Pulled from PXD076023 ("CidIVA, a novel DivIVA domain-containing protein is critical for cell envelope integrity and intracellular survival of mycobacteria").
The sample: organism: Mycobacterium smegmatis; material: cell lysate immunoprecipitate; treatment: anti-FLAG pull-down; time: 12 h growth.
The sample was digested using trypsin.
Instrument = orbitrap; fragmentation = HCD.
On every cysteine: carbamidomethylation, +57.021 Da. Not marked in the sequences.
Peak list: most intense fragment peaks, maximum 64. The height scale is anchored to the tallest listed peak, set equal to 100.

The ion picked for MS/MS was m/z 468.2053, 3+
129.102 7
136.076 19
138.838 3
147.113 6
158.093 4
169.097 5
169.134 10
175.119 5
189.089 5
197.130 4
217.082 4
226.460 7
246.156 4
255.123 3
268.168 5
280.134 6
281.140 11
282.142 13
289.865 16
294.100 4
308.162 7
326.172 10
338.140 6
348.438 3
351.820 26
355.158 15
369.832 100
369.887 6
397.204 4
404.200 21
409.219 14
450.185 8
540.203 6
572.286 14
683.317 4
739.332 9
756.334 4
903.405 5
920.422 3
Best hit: SEEHGYQYYAR (confidence 99%)
Monoisotopic mass: 1401.5949 Da
Mass error: -0.6 ppm
Bond coverage: 7 of 10
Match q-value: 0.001
Measured neutral mass: 1401.594 Da
Order not shown by the fragments: S1-E2, E3-H4, Y6-Q7
Matched peaks: immonium Y (136.076) | y1-NH3 (158.093) | y1 (175.119) | a2 (189.089) | b2 (217.082) | y2 (246.156) | y3 (409.219) | b5 (540.203) | y4 (572.286) | y5-NH3 (683.317) | y7-NH3 (903.405) | y7 (920.422)